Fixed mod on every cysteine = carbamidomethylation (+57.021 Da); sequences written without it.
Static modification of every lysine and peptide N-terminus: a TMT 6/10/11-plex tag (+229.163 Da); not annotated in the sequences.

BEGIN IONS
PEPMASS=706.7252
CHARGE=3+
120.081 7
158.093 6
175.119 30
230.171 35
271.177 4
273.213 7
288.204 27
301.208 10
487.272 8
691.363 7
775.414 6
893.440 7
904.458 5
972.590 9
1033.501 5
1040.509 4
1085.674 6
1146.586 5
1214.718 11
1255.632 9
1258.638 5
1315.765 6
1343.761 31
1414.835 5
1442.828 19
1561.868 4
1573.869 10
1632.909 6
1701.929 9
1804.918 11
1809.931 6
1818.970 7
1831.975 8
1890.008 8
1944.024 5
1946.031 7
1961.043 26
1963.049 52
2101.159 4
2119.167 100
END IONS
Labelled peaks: 175.12 is y1, 288.20 is y2, 775.41 is y6, 904.46 is y7, 1033.50 is y8, 1146.59 is y9, 301.21 is b1, 487.27 is b3, 972.59 is b6, 1085.67 is b7, 1214.72 is b8, 1343.76 is b9, 1442.83 is b10, 1573.87 is b11, 1701.93 is b12, 158.09 is y1-NH3, 271.18 is y2-NH3, 273.21 is a1, 1315.77 is a9, 1414.84 is a10, 230.17 is tag ion
First choice: AGEAGKLEEVMQELR (confidence 99%)
PTMs: only the fixed ones | Precursor error: -0.9 ppm | Matched intensity: 48% | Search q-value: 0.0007 | Neutral mass: 2117.154 Da | Order not shown by the fragments: G2-E3, A4-K6

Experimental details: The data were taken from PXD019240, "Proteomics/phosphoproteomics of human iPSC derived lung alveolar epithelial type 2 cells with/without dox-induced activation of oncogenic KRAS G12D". In terms of species, the sample is from Homo sapiens. Proteins were subjected to digestion with trypsin. Note that the instrument was Q Exactive HF-X. Note that fragments of known charge are reported as if singly charged.